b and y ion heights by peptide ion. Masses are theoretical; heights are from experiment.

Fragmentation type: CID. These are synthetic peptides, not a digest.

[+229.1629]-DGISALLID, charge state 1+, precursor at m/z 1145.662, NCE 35
345.197 2 b1
402.219 3 b2
515.303 9 b3
602.335 10 b4
673.372 26 b5
786.456 58 b6
899.540 100 b7
1012.624 72 b8

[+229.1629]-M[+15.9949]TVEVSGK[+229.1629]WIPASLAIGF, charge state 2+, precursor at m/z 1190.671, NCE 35
577.322 2 b3
607.345 3 y6
706.364 8 b4
716.432 3 y11^2
744.942 2 y12^2
746.915 10 b9^2
775.435 27 y8
788.458 1 y13^2
803.457 57 b10^2
805.433 4 b5
837.993 3 y14^2
851.984 3 b11^2
887.502 11 b12^2
888.519 2 y9
892.465 2 b6
902.514 3 y15^2
931.018 12 b13^2
949.486 4 b7
952.048 4 y16^2
987.560 29 b14^2
1002.572 5 y17^2
1023.079 100 b15^2
1074.598 5 y10
1079.621 81 b16^2
1108.132 44 b17^2
1306.744 9 b8
1431.856 1 y11
1488.878 6 y12
1492.823 8 b9
1575.910 6 y13
1605.907 39 b10
1674.978 3 y14
1773.997 1 b12
1804.021 3 y15
1903.089 1 y16

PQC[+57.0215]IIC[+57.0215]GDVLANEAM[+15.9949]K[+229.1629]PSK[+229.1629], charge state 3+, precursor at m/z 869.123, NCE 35
376.276 11 y1
386.149 17 b3
459.313 5 y4^2
499.233 20 b4
532.831 8 y5^2
560.361 27 y3
568.349 15 y6^2
612.317 14 b5
632.870 8 y7^2
689.892 23 y8^2
725.410 42 y9^2
772.348 12 b6
781.952 26 y10^2
829.370 6 b7
831.487 50 y11^2
889.000 12 y12^2
917.618 59 y4
944.396 12 b8
997.526 100 y14^2
1023.505 18 b16^2
1043.465 8 b9
1054.068 85 y15^2
1110.610 39 y16^2
1115.547 5 b18^2
1135.691 3 y6
1156.549 8 b10
1190.626 95 y17^2
1227.586 8 b11
1562.898 2 y10

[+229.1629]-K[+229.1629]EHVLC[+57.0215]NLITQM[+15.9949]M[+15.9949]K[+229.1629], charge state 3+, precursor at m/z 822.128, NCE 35
358.739 4 b2^2
376.276 8 y1
427.268 8 b3^2
476.803 12 b4^2
523.311 4 y2
533.345 12 b5^2
613.360 8 b6^2
670.347 42 y3
726.924 46 b8^2
783.466 100 b9^2
798.405 8 y4
806.427 4 y11^2
833.989 15 b10^2
898.019 19 b11^2
899.453 38 y5
971.536 4 b12^2
1012.537 15 y6
1045.054 8 b13^2

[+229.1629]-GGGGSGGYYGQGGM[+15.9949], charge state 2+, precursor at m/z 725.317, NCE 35
223.075 3 y2
280.096 24 y3
287.192 1 b1
344.213 3 b2
401.235 2 b3
408.155 7 y4
458.256 4 b4
465.176 60 y5
545.288 11 b5
602.310 8 b6
628.240 52 y6
659.331 18 b7
791.303 9 y7
822.394 59 b8
848.324 9 y8
905.346 12 y9
985.458 100 b9
992.378 6 y10
1042.479 16 b10
1049.399 4 y11
1106.421 2 y12
1163.442 2 y13
1170.538 71 b11
1227.559 17 b12
1284.581 14 b13